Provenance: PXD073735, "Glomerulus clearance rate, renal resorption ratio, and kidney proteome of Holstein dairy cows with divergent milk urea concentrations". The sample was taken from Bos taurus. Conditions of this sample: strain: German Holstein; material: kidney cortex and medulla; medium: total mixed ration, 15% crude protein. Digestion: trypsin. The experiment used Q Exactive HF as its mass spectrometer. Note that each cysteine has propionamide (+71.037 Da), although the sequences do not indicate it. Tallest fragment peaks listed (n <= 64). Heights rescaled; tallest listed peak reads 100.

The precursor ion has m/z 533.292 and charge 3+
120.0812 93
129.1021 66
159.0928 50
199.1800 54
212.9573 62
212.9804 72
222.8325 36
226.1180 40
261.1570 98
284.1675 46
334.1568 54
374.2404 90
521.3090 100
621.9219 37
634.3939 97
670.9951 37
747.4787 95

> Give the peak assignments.
- 120.0812: imm F
- 129.1021: y1-H2O
- 159.0928: imm W
- 261.1570: y2
- 334.1568: b2
- 374.2404: y3
- 521.3090: y4
- 634.3939: y5
- 747.4787: y6

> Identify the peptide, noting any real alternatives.
WFTDTSIILFLNK
Estimated probability: 99%
Also possible: none in contention

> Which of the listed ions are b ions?
b2.

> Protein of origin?
Guanine nucleotide-binding protein G(i) subunit alpha-1 (GNAI1, P63097), residues 258 to 270 (not unique: other genes encoding it, 4).